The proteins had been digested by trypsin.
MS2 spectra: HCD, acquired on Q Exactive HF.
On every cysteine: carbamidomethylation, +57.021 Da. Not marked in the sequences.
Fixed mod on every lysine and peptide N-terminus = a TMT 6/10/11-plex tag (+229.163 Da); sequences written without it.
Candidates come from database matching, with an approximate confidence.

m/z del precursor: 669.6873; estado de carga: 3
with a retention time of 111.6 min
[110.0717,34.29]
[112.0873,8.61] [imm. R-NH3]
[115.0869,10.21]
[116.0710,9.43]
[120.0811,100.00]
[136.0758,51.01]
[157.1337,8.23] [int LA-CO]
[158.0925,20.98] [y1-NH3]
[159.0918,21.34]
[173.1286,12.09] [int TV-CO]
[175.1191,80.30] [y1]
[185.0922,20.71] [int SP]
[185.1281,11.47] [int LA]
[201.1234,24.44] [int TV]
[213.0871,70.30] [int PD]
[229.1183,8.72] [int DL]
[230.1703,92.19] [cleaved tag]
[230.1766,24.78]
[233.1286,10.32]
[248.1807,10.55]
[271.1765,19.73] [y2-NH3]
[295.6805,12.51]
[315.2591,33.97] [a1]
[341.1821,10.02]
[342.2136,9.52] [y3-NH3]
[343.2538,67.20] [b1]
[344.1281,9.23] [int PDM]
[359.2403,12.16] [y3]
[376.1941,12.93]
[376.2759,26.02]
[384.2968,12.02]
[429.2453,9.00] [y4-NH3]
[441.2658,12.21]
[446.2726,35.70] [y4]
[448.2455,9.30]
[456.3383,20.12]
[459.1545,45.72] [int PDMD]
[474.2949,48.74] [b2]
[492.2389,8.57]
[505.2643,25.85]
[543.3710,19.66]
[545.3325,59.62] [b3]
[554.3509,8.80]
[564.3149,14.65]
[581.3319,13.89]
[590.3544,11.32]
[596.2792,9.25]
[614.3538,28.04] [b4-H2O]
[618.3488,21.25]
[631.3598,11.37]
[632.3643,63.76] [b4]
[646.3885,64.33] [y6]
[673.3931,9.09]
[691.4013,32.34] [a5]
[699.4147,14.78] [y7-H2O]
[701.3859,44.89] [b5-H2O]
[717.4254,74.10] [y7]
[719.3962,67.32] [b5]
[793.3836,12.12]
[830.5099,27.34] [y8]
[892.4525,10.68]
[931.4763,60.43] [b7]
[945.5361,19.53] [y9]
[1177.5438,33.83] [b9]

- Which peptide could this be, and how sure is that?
  IMASSPDMDLATVSALR
Est. probability: 99%
Also possible: none close

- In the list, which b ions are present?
  b1, b2, b3, b4, b5, b7 and b9.

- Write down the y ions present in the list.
  y1, y3, y4, y6, y7, y8 and y9.

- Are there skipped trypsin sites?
  Missed sites: 0.

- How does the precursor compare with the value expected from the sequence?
  The calculated m/z is 669.6866, so the error is +1.1 ppm.